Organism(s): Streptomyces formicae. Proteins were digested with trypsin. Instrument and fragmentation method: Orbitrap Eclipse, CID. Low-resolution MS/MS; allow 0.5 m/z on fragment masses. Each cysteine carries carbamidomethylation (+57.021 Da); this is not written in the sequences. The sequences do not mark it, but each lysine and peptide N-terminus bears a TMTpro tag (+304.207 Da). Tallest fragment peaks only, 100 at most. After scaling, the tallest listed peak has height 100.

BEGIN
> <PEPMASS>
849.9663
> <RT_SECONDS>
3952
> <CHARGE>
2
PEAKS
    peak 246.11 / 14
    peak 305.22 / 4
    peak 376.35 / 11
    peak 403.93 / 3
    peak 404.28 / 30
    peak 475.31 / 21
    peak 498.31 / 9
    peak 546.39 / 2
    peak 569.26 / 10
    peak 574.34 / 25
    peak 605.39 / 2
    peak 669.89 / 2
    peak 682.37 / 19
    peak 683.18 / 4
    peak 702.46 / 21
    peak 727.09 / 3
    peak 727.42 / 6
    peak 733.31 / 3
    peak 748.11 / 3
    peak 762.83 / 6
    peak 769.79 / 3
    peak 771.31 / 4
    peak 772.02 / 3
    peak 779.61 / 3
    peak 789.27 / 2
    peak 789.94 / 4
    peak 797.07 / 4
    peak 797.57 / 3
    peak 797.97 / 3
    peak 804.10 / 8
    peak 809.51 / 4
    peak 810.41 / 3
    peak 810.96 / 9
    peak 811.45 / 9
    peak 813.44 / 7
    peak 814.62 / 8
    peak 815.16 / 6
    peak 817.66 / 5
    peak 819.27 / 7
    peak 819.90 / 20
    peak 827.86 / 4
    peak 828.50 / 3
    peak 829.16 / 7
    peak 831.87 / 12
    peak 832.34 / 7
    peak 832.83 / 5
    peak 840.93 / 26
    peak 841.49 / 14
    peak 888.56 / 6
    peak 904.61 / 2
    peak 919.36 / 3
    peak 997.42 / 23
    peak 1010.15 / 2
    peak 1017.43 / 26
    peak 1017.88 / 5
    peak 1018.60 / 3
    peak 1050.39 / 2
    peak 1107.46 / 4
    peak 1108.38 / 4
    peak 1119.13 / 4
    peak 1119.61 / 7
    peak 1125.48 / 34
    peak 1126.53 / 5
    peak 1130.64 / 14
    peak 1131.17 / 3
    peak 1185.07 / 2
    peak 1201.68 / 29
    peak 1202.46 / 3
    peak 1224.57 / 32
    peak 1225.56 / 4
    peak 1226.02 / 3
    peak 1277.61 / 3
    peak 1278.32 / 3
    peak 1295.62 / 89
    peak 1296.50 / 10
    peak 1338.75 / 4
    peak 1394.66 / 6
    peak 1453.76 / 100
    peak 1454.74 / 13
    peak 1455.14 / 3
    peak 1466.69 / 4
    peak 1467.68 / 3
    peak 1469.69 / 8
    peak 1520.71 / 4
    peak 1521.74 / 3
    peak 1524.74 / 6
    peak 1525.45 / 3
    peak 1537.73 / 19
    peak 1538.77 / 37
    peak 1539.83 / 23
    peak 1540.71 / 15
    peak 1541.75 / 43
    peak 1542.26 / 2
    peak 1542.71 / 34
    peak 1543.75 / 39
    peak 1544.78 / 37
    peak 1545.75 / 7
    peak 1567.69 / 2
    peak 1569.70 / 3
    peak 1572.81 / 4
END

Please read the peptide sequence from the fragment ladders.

The precursor ion (m/z 849.9663, charge 2+) has a neutral mass of 1697.918 Da.

From a start of water plus a proton (19.018), the y ions read from the C-terminal end:
y2 246.11: +227.09 = a gap consistent with A + R, or L/I + N, or Q + V
y4 498.31: +252.20 = a gap consistent with D + H
y5 569.26: +70.95 = A
y6 682.37: +113.11 = L/I
y7 811.45: +129.08 = E
y8 997.42: +185.97 = W
y9 1125.48: +128.06 = Q
y10 1224.57: +99.09 = V
y11 1295.62: +71.05 = A
The gap from the last y ion to the whole peptide (MH+) is 403.31, which corresponds to V with the terminal +304.21

The b series is read from the N-terminus and starts from a proton (1.007):
b1 404.28: +403.27 = V with the terminal +304.21
b2 475.31: +71.03 = A
b3 574.34: +99.03 = V
b4 702.46: +128.12 = Q
b5 888.56: +186.10 = W
b6 1017.43: +128.87 = E
b7 1130.64: +113.21 = L/I
b8 1201.68: +71.04 = A
b9 1338.75: +137.07 = H
b10 1453.76: +115.01 = D
b11 1524.74: +70.98 = A
Mass difference, last b ion to MH+ minus H2O: 156.17 = R

The matched peptide is VAVQWELAHDAR, calculated mass 1697.917 Da. These steps cannot tell L from I.

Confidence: firm
Fragment matches: 1453.76 b10, 1295.62 y11, 1125.48 y9, 1224.57 y10, 404.28 b1, 1201.68 b8, 840.93 precursor-H2O++, 1017.43 b6, 574.34 b3, 997.42 y8, 475.31 b2, 702.46 b4, 682.37 y6, 246.11 y2, 1130.64 b7, 1454.74 b10 iso1, 376.35 a1, 1296.50 y11 iso1, 569.26 y5, 811.45 y7, 498.31 y4, 1524.74 b11, 888.56 b5, 1126.53 y9 iso1, 1338.75 b9, 1107.46 y9-H2O, 1225.56 y10 iso1, 683.18 y6 iso1, 1277.61 y11-H2O, 546.39 a3